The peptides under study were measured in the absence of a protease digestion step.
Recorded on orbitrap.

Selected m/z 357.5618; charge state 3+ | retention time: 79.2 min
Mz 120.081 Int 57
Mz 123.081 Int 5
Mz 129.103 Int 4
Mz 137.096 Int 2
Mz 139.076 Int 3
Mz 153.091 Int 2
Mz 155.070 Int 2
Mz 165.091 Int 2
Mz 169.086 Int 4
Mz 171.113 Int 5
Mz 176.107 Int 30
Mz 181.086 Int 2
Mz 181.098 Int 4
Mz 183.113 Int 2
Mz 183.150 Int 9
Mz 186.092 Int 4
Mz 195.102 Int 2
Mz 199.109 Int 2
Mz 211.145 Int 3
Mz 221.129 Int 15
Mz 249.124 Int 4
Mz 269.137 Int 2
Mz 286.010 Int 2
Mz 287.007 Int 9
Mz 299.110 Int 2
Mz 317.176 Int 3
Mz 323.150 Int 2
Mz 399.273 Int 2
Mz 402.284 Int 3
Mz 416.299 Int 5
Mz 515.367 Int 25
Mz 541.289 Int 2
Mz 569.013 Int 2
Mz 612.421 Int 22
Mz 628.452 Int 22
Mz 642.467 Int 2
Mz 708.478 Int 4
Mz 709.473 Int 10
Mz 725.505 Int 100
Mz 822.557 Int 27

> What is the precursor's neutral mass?
1069.664 Da, which is the difference m/z − 1.00728 multiplied by 3.

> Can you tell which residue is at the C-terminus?
L/I (leucine or isoleucine).

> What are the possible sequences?
#1 FTPPIVKRL, 99%

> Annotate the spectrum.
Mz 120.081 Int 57 [imm F]
Mz 123.081 Int 5 [?]
Mz 129.103 Int 4 [?]
Mz 137.096 Int 2 [?]
Mz 139.076 Int 3 [?]
Mz 153.091 Int 2 [?]
Mz 155.070 Int 2 [?]
Mz 165.091 Int 2 [?]
Mz 169.086 Int 4 [?]
Mz 171.113 Int 5 [int(TP-CO)]
Mz 176.107 Int 30 [?]
Mz 181.086 Int 2 [?]
Mz 181.098 Int 4 [int(TP-H2O)]
Mz 183.113 Int 2 [?]
Mz 183.150 Int 9 [int(PI-CO)]
Mz 186.092 Int 4 [?]
Mz 195.102 Int 2 [?]
Mz 199.109 Int 2 [int(TP)]
Mz 211.145 Int 3 [int(PI)]
Mz 221.129 Int 15 [a2]
Mz 249.124 Int 4 [b2]
Mz 269.137 Int 2 [?]
Mz 286.010 Int 2 [?]
Mz 287.007 Int 9 [?]
Mz 299.110 Int 2 [?]
Mz 317.176 Int 3 [?]
Mz 323.150 Int 2 [?]
Mz 399.273 Int 2 [y3-NH3]
Mz 402.284 Int 3 [?]
Mz 416.299 Int 5 [y3]
Mz 515.367 Int 25 [y4]
Mz 541.289 Int 2 [?]
Mz 569.013 Int 2 [?]
Mz 612.421 Int 22 [?]
Mz 628.452 Int 22 [y5]
Mz 642.467 Int 2 [?]
Mz 708.478 Int 4 [y6-NH3]
Mz 709.473 Int 10 [?]
Mz 725.505 Int 100 [y6]
Mz 822.557 Int 27 [y7]